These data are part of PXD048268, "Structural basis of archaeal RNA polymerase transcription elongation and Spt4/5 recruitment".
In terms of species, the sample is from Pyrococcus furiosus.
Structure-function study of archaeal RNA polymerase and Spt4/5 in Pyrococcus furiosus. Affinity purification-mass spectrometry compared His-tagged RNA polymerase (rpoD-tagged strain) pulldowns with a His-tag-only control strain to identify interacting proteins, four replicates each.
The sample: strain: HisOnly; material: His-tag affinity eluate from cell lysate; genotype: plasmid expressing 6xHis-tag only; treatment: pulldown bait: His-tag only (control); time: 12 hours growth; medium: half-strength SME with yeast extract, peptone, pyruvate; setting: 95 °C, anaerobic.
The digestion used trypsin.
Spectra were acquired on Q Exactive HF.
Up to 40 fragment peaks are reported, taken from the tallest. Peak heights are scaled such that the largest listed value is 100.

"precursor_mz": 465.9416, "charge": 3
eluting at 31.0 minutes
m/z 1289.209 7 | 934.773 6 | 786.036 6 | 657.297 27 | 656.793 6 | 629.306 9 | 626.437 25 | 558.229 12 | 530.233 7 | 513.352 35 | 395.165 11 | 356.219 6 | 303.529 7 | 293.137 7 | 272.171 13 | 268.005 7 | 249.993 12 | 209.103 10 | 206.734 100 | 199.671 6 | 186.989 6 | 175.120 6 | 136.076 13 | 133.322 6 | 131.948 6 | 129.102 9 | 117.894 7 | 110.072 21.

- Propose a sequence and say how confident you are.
  * HAADYVIILKPR 99%

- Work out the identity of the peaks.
  175.120 [y_1 +R] | 272.171 [y_2 +P] | 513.352 [y_4 +LK] | 626.437 [y_5 +I] | 209.103 [b_2 +HA] | 395.165 [b_4 +AD] | 558.229 [b_5 +Y] | 657.297 [b_6 +V] | 530.233 [a_5] | 629.306 [a_6] | 110.072 [imm. H] | 136.076 [imm. Y]